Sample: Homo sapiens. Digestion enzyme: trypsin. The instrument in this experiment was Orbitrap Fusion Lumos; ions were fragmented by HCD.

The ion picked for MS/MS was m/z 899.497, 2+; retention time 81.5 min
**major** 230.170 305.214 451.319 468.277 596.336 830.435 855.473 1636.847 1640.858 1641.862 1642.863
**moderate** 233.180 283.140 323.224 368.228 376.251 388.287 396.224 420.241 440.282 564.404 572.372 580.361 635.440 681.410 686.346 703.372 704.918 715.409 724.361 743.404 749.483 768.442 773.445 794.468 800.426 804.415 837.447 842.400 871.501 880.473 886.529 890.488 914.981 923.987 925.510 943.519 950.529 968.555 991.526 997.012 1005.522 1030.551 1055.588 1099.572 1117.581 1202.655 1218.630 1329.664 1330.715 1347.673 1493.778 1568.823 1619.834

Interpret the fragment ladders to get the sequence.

Given a precursor m/z of 899.497 and a charge of 2+, the neutral mass equals 1796.979 Da.

y ions in order from the C-terminus, measured from water plus a proton (19.018):
y1 451.319: +432.301 = K(+304.21)
y2 580.361: +129.042 = E
y3 681.410: +101.049 = T
y4 768.442: +87.032 = S
y5 855.473: +87.031 = S
y6 968.555: +113.082 = L/I
y7 1055.588: +87.033 = S
y8 1202.655: +147.067 = F
y9 1330.715: +128.060 = Q
End of the y ladder to MH+: 467.27 = Y with the terminal +304.21

From a start of one proton (1.007), the b ions read from the N-terminal end:
b1 468.277: +467.270 = Y with the terminal +304.21
b2 596.336: +128.059 = Q
b3 743.404: +147.068 = F
b4 830.435: +87.031 = S
b5 943.519: +113.084 = L/I
b6 1030.551: +87.032 = S
b7 1117.581: +87.030 = S
b8 1218.630: +101.049 = T
b9 1347.673: +129.043 = E
Final b -> MH+ less water: 432.30 = K(+304.21)

Sequence matched: [+304.2071]-YQFSLSSTEK[+304.2071] (theoretical mass 1796.981 Da). The steps do not tell L from I, so the letters chosen there are not shown by the ladders.

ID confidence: confident, 99%
Assignments:
305.214,tag ion
440.282,a1
451.319,y1
468.277,b1
580.361,y2
596.336,b2
681.410,y3
715.409,a3
743.404,b3
768.442,y4
830.435,b4
855.473,y5
890.488,precursor-H2O++
925.510,b5-H2O
943.519,b5
968.555,y6
1030.551,b6
1055.588,y7
1099.572,b7-H2O
1117.581,b7
1202.655,y8
1218.630,b8
1329.664,b9-H2O
1330.715,y9
1347.673,b9